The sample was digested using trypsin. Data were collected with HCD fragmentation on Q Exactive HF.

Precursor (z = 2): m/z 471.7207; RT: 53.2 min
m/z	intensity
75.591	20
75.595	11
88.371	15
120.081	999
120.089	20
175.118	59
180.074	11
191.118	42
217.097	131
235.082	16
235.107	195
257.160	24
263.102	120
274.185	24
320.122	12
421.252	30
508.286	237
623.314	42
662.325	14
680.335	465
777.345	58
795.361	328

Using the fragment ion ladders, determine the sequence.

For the precursor at m/z 471.7207 in charge state 2+, the neutral mass is 941.427 Da.

y series read C-terminus first; origin at water plus a proton (19.018):
y1 175.118: +156.100 = R
y2 274.185: +99.067 = V
y3 421.252: +147.067 = F
y4 508.286: +87.034 = S
y5 623.314: +115.028 = D
y6 680.335: +57.021 = G
y7 795.361: +115.026 = D
Intact peptide (MH+) less the final y ion: 147.07 = F

b ladder, read from the N-terminal end, beginning with a proton (1.007):
b2 263.102: +262.095 = possibly D + F, or M + M
b3 320.122: +57.020 = G

Peptide matched to the spectrum: FDGDSFVR, computed mass 941.424 Da.

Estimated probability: 99%
What each peak is: [(120.081, "Imm-F"), (175.118, "y1"), (235.107, "a2"), (257.160, "y2-NH3"), (263.102, "b2"), (274.185, "y2"), (320.122, "b3"), (421.252, "y3"), (508.286, "y4"), (623.314, "y5"), (662.325, "y6-H2O"), (680.335, "y6"), (777.345, "y7-H2O"), (795.361, "y7")]